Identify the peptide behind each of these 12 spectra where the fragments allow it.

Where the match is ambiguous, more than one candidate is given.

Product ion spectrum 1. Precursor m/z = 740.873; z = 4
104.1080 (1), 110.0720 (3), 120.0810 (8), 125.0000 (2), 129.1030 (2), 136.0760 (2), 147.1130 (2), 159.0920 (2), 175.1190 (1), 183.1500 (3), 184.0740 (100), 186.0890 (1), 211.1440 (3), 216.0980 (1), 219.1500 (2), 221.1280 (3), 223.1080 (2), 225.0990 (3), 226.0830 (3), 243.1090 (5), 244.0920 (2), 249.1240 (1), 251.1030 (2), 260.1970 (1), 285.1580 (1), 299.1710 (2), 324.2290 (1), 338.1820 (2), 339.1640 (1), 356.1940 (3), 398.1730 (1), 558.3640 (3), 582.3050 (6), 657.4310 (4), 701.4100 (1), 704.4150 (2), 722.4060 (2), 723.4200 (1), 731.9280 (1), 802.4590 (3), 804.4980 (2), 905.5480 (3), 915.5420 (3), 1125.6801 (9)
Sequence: NELNHFDVDMHKFDDVVTFVANIIK
Posterior probability: 90%
What each peak is: 110.0720 immonium H, 120.0810 immonium F, 129.1030 y1-H2O, 147.1130 y1, 216.0980 a2, 226.0830 b2-H2O, 244.0920 b2, 260.1970 y2, 339.1640 b3-H2O, 558.3640 y5, 657.4310 y6, 804.4980 y7, 905.5480 y8

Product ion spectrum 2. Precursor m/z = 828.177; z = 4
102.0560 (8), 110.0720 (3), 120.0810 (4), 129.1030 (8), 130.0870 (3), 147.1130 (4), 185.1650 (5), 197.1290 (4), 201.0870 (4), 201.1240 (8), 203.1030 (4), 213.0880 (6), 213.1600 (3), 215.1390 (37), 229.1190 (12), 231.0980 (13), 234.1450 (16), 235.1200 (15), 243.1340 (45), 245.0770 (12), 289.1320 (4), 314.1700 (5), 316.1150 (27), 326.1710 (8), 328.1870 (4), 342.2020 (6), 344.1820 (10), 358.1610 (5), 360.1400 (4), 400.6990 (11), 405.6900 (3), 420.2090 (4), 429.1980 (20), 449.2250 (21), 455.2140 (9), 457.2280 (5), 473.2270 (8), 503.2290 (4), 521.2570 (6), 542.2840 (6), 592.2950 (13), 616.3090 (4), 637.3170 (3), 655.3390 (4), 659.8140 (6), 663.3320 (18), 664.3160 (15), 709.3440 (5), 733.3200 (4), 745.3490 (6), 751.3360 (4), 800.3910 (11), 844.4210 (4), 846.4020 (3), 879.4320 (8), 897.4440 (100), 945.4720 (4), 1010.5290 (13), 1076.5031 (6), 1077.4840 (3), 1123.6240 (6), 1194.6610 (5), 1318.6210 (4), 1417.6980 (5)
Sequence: IETELETVC(cam)KDVLEVLDEALIPHAATGESK
Posterior probability: 99%
What each peak is: 102.0560 immonium E, 110.0720 immonium H, 129.1030 y1-H2O, 130.0870 y1-NH3, 147.1130 y1, 185.1650 int(VL-CO), 201.0870 int(EA), 201.1240 int(TV), 203.1030 int(ET-CO), 213.0880 int(ET-H2O), 213.1600 int(VL), 215.1390 a2, 229.1190 int(EV), 231.0980 int(ET), 234.1450 y2, 235.1200 int(PH), 243.1340 b2, 245.0770 int(DE), 289.1320 int(C(cam)K), 314.1700 int(EAL), 316.1150 int(DEA), 326.1710 b3-H2O, 328.1870 int(DVL), 342.2020 int(VLE), 344.1820 b3, 358.1610 int(LDE), 360.1400 int(ETE), 400.6990 y8^2, 420.2090 y4, 429.1980 int(LDEA), 449.2250 y9^2, 455.2140 b4-H2O, 457.2280 int(DVLE), 473.2270 b4, 503.2290 int(VC(cam)KD), 521.2570 y5, 592.2950 y6, 659.8140 b11^2, 663.3320 y7, 709.3440 b12^2, 800.3910 y8, 879.4320 y9-H2O, 897.4440 y9, 1010.5290 y10, 1318.6210 b11, 1417.6980 b12

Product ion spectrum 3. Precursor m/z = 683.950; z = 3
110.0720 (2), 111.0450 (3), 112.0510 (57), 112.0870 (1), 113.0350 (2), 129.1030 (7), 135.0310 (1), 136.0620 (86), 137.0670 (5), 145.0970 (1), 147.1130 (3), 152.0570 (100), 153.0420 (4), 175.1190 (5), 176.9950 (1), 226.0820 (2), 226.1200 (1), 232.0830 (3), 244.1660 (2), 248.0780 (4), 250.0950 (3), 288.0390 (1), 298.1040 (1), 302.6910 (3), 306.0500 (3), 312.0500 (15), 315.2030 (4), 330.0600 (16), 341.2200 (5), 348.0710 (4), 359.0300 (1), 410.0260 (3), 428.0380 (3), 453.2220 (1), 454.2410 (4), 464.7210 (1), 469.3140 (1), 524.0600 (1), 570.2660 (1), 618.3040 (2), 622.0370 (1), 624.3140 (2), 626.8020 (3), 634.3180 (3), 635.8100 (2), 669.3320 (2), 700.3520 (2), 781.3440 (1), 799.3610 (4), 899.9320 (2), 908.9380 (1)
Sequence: QRTDS(ph)VM(ox)S(ph)AENADKPPK
Posterior probability: 50%
Lower-ranked matches: QRT(ph)DSVM(ox)S(ph)AENADKPPK (prob. 35%)
Too few site-determining ions to place the modification firmly.
What each peak is (first sequence): 112.0870 immonium R-NH3, 129.1030 y1-H2O, 147.1130 y1, 244.1660 y2, 341.2200 y3, 469.3140 y4, 570.2660 b5-H3PO4, 669.3320 b6-H3PO4

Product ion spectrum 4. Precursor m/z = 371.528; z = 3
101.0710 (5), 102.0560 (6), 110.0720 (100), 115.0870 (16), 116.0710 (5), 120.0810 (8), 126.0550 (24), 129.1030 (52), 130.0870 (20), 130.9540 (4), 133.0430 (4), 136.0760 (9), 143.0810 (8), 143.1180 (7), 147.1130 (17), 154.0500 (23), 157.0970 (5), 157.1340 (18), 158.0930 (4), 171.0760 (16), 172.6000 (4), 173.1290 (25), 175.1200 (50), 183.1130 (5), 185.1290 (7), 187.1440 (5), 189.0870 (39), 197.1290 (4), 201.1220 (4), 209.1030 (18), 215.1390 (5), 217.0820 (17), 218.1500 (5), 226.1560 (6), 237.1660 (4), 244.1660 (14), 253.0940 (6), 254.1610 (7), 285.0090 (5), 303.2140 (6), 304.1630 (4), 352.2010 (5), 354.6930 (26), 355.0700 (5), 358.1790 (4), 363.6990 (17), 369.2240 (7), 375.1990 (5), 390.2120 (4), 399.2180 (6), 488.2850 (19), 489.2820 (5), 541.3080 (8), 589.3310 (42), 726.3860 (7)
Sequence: SEVAHTLAER
Posterior probability: 99%
What each peak is: 102.0560 immonium E, 110.0720 immonium H, 157.1340 int(LA-CO), 158.0930 y1-NH3, 175.1200 y1, 185.1290 int(LA), 187.1440 int(TL-CO), 189.0870 a2, 197.1290 int(TL-H2O), 209.1030 int(AH), 215.1390 int(TL), 217.0820 b2, 304.1630 y2, 352.2010 int(HTL), 354.6930 y6-H2O^2, 363.6990 y6^2, 375.1990 y3, 390.2120 y7-H2O^2, 399.2180 y7^2, 488.2850 y4, 589.3310 y5, 726.3860 y6

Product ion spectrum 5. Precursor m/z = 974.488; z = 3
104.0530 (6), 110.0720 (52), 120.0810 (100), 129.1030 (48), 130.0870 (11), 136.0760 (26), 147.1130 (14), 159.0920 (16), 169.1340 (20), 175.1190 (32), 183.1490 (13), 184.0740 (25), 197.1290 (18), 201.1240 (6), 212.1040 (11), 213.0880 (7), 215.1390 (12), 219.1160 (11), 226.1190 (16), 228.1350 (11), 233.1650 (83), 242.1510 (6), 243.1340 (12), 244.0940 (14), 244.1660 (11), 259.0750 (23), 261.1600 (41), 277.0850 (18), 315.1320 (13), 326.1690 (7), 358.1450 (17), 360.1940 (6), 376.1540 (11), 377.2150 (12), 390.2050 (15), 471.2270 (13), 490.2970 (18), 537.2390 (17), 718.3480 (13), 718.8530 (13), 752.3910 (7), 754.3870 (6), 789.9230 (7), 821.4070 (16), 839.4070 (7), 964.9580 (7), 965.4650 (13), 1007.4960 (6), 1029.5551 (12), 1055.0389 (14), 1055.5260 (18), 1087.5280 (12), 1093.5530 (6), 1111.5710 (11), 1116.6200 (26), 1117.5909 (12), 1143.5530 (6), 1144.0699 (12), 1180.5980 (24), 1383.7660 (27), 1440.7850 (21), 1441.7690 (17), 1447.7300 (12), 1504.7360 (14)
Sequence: FLEM(ox)VLMLTADHGPAVSGAM(ox)NTIITTR
Posterior probability: 80%
Lower-ranked matches: FLEMVLM(ox)LTADHGPAVSGAM(ox)NTIITTR (prob. 10%)
Too few site-determining ions to place the modification firmly.
What each peak is (first sequence): 104.0530 immonium M, 110.0720 immonium H, 120.0810 immonium F, 175.1190 y1, 226.1190 int(GPA), 233.1650 a2, 261.1600 b2, 358.1450 int(EM(ox)V-H2O), 360.1940 y3-NH3, 376.1540 int(EM(ox)V), 377.2150 y3, 390.2050 b3, 490.2970 y4, 537.2390 b4, 1093.5530 y10, 1180.5980 y11, 1383.7660 y14-CH4SO, 1440.7850 y15-CH4SO

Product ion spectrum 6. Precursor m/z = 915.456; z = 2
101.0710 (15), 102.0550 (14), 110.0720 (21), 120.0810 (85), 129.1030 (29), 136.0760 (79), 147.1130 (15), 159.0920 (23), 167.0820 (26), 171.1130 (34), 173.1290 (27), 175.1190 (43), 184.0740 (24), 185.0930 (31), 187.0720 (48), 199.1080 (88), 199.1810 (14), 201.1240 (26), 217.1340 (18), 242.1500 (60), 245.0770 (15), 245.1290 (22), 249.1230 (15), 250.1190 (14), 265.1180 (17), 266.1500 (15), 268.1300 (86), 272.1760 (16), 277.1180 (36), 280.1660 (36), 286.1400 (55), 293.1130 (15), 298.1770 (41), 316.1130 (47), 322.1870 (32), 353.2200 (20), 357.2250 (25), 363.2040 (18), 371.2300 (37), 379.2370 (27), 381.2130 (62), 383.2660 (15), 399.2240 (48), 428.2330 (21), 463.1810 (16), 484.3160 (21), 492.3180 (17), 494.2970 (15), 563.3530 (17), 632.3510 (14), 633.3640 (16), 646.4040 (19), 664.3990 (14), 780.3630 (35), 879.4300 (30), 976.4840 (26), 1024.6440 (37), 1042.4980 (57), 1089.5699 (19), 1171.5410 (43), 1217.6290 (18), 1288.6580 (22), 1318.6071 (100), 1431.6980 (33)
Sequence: TPSLIFEYVNNTEFR
Posterior probability: 99%
What each peak is: 102.0550 immonium E, 120.0810 immonium F, 136.0760 immonium Y, 167.0820 int(PS-H2O), 171.1130 a2, 173.1290 int(SL-CO), 175.1190 y1, 185.0930 int(PS), 199.1080 b2, 201.1240 int(SL), 249.1230 int(FE-CO), 265.1180 int(EY-CO), 268.1300 b3-H2O, 277.1180 int(FE), 280.1660 int(PSL-H2O), 286.1400 b3, 293.1130 int(EY), 298.1770 int(PSL), 322.1870 y2, 371.2300 a4, 381.2130 b4-H2O, 399.2240 b4, 494.2970 b5-H2O, 780.3630 y6, 879.4300 y7, 1042.4980 y8, 1171.5410 y9, 1318.6071 y10, 1431.6980 y11

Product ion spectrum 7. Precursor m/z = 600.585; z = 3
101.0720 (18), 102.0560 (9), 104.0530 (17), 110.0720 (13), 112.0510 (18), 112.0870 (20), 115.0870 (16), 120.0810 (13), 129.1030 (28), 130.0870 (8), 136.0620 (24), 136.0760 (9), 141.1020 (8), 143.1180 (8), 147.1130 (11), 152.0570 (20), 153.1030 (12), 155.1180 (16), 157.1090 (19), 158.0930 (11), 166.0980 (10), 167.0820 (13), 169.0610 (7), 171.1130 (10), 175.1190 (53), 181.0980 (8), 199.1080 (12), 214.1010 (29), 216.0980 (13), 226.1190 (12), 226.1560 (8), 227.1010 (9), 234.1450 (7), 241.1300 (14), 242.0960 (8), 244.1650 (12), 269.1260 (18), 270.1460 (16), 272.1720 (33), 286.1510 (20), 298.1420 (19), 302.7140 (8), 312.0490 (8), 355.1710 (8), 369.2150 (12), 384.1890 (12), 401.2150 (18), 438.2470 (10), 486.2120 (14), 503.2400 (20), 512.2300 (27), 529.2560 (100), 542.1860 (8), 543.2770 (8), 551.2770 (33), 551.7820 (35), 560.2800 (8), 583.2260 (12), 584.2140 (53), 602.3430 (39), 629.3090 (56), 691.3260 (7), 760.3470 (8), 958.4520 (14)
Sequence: RMNSQS(ph)QQMPMPER
Posterior probability: 65%
Lower-ranked matches: RMNS(ph)QSQQMPMPER (prob. 20%)
Too few site-determining ions to place the modification firmly.
What each peak is (first sequence): 101.0720 immonium Q, 102.0560 immonium E, 104.0530 immonium M, 112.0870 immonium R-NH3, 157.1090 y1-H2O, 158.0930 y1-NH3, 175.1190 y1, 286.1510 y2-H2O, 384.1890 y3-NH3, 401.2150 y3, 583.2260 y9-H2O^2, 629.3090 y5, 760.3470 y6

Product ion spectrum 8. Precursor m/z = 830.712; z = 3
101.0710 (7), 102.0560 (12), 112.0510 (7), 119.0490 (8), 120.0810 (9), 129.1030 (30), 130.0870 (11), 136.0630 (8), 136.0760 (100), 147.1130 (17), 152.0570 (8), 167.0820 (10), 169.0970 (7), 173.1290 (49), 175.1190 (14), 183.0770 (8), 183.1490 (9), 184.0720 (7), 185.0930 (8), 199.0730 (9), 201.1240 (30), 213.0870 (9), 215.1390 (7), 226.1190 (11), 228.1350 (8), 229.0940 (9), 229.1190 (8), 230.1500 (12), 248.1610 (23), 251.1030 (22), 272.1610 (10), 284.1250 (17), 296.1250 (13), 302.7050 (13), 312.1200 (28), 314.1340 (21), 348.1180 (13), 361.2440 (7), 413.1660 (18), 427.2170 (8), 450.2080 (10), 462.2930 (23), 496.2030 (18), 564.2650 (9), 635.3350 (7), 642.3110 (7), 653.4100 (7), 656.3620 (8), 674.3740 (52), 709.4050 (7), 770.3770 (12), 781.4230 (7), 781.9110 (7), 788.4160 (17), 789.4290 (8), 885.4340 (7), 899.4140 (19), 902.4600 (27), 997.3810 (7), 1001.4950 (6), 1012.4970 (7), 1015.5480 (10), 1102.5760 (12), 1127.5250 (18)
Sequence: (ac)-AS(ph)ETTKQEIDYSLNNPDTLTK
Posterior probability: 85%
Lower-ranked matches: (ac)-ASET(ph)TKQEIDYSLNNPDTLTK (prob. 10%)
Too few site-determining ions to place the modification firmly.
What each peak is (first sequence): 101.0710 immonium Q, 102.0560 immonium E, 129.1030 y1-H2O, 130.0870 y1-NH3, 136.0760 immonium Y, 147.1130 y1, 173.1290 int(SL-CO), 183.0770 b2-H3PO4, 185.0930 int(PD-CO), 201.1240 int(SL), 213.0870 int(PD), 215.1390 int(TL), 228.1350 int(LN), 229.0940 int(NN), 229.1190 int(ID), 230.1500 y2-H2O, 248.1610 y2, 251.1030 int(YS), 296.1250 int(PDT-H2O), 312.1200 b3-H3PO4, 314.1340 int(PDT), 361.2440 y3, 413.1660 b4-H3PO4, 427.2170 int(PDTL), 450.2080 b8-H3PO4^2, 462.2930 y4, 564.2650 b10-H3PO4^2, 642.3110 b6-H3PO4, 656.3620 y6-H2O, 674.3740 y6, 788.4160 y7, 885.4340 y8-NH3, 899.4140 b8-H3PO4, 902.4600 y8, 997.3810 b8, 1012.4970 b9-H3PO4, 1015.5480 y9, 1102.5760 y10, 1127.5250 b10-H3PO4

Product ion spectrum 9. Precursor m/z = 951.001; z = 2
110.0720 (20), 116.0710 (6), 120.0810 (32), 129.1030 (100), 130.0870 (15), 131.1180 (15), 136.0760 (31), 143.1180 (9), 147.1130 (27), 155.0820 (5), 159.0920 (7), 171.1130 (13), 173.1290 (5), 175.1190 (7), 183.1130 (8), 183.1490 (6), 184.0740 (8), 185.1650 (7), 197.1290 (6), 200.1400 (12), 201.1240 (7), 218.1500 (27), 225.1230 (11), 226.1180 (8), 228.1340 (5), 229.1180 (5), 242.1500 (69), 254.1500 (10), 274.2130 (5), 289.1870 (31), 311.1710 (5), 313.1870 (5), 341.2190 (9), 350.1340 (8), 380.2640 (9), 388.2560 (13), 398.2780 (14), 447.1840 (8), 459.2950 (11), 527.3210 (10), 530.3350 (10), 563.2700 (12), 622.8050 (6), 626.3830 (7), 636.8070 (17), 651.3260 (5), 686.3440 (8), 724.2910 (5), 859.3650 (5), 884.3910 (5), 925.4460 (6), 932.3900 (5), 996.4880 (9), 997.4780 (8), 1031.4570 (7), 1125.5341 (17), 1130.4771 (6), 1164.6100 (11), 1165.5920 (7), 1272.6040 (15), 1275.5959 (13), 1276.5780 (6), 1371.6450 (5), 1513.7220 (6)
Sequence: LQVTASHGMAEFVAAVAAK
Posterior probability: 99%
What each peak is: 110.0720 immonium H, 120.0810 immonium F, 129.1030 y1-H2O, 130.0870 y1-NH3, 143.1180 int(VA-CO), 147.1130 y1, 171.1130 int(VA), 200.1400 y2-H2O, 201.1240 y2-NH3, 218.1500 y2, 225.1230 b2-NH3, 228.1340 int(QV), 242.1500 b2, 289.1870 y3, 313.1870 int(AAVA), 341.2190 b3, 388.2560 y4, 459.2950 y5, 530.3350 y6, 563.2700 b11^2, 636.8070 b12^2, 686.3440 b13^2, 925.4460 b9, 996.4880 b10, 1125.5341 b11, 1164.6100 y12, 1272.6040 b12

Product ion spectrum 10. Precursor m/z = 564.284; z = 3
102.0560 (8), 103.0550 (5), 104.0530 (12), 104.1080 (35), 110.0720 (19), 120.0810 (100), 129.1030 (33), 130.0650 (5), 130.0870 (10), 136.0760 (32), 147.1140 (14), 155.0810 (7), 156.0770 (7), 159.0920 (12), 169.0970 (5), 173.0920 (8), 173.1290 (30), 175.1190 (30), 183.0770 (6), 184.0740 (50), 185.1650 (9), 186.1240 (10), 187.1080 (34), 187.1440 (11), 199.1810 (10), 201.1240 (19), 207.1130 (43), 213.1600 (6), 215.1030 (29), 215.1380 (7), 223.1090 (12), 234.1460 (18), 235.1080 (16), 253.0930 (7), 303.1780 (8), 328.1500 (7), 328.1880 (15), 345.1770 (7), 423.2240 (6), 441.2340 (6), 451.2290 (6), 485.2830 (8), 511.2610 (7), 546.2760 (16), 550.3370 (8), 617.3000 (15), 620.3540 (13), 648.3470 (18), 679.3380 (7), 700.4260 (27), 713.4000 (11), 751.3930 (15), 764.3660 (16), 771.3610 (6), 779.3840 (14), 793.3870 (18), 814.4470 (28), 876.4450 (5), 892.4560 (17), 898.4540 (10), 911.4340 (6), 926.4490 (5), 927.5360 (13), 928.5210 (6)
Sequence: EALIQDHLNFFESK
Posterior probability: 90%
What each peak is: 102.0560 a1, 110.0720 immonium H, 120.0810 immonium F, 129.1030 y1-H2O, 130.0870 y1-NH3, 147.1140 y1, 173.0920 a2, 183.0770 b2-H2O, 234.1460 y2, 345.1770 y3-H2O, 511.2610 y8^2, 764.3660 b13-NH3^2, 771.3610 y6

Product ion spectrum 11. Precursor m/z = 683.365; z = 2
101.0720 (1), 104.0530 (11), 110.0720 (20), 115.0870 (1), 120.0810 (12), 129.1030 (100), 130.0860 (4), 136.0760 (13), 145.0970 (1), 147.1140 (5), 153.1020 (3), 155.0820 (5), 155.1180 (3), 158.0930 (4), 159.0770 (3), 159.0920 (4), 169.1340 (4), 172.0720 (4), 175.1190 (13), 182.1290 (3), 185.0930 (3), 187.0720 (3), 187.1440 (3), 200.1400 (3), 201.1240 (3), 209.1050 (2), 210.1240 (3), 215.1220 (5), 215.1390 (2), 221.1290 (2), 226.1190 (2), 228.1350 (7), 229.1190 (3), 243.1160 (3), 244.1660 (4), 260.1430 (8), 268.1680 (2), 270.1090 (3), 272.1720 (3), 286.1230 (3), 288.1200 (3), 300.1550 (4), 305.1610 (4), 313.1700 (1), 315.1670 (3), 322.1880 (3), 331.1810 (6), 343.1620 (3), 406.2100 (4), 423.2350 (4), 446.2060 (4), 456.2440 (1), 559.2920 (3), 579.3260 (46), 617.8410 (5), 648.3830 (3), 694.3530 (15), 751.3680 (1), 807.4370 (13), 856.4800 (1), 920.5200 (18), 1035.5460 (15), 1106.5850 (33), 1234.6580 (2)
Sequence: MKADLLDGVTFR
Posterior probability: 99%
What each peak is: 104.0530 immonium M, 120.0810 immonium F, 158.0930 y1-NH3, 159.0770 int(AD-CO), 175.1190 y1, 187.0720 int(AD), 200.1400 int(KA), 201.1240 int(VT), 229.1190 int(DL), 243.1160 b2-NH3, 260.1430 b2, 300.1550 int(ADL), 305.1610 y2-NH3, 313.1700 b3-H2O, 315.1670 int(KAD), 322.1880 y2, 331.1810 b3, 406.2100 y3-NH3, 423.2350 y3, 446.2060 b4, 559.2920 b5, 579.3260 y5, 617.8410 y11^2, 694.3530 y6, 807.4370 y7, 920.5200 y8, 1035.5460 y9, 1106.5850 y10

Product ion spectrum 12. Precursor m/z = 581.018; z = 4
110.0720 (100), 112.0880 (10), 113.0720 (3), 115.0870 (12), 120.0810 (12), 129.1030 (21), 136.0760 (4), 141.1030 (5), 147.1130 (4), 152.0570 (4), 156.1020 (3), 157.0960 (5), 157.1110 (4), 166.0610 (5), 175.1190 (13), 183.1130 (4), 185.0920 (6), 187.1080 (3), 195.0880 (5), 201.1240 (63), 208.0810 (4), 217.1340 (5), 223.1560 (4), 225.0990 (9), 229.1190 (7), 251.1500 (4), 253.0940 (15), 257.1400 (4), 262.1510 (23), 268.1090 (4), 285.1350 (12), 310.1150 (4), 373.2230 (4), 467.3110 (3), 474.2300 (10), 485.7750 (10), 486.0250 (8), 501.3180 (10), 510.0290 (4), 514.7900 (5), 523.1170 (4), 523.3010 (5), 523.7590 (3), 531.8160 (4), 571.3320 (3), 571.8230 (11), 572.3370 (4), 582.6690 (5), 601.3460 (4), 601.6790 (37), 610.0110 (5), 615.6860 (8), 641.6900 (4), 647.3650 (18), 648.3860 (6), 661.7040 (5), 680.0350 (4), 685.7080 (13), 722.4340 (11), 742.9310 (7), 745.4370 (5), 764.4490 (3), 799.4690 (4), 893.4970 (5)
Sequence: FHNY(ph)FVTHLPSSSLHPDSR
Posterior probability: 20%
Lower-ranked matches: FHNYFVTHLPS(ph)SSLHPDSR (prob. 15%); FHNYFVTHLPSSS(ph)LHPDSR (prob. 10%); FHNYFVTHLPSS(ph)SLHPDSR (prob. 10%); something else (prob. 45%)
Too few site-determining ions to place the modification firmly.
What each peak is (first sequence): 110.0720 immonium H, 112.0880 immonium R-NH3, 120.0810 immonium F, 136.0760 immonium Y, 175.1190 y1, 257.1400 a2, 262.1510 y2, 285.1350 b2, 474.2300 y4

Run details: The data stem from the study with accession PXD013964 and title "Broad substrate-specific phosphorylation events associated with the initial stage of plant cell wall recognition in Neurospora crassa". Sample from Neurospora crassa. Cleavage enzyme: trypsin. For these measurements the instrument was Q Exactive.